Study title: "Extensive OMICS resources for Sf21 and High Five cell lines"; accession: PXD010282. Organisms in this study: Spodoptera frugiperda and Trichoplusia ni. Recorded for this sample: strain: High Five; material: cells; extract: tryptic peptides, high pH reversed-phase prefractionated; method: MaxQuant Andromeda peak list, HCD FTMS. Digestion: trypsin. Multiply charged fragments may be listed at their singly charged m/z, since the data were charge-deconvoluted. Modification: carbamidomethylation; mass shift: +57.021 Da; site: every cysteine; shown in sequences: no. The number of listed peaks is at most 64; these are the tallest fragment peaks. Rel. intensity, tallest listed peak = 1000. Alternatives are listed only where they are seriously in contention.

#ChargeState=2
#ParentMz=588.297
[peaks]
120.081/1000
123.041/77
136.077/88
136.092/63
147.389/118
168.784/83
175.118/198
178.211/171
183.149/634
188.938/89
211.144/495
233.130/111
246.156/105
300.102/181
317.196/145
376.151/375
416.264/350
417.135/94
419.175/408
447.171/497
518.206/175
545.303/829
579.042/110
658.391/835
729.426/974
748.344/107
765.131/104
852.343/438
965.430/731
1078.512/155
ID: (-17.03)-QGMFALEVAAR - 99%
Calculated mass: 1174.5805 Da
Bonds covered: 8 of 10
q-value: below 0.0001
Observed mass: 1174.579 Da
Order not shown by the fragments: Q1-M3
Fragment ions:
mz,ion
175.12,y1
246.16,y2
317.20,y3
416.26,y4
545.30,y5
658.39,y6
729.43,y7
300.10,b3
447.17,b4
518.21,b5
419.18,a4
120.08,imm(F)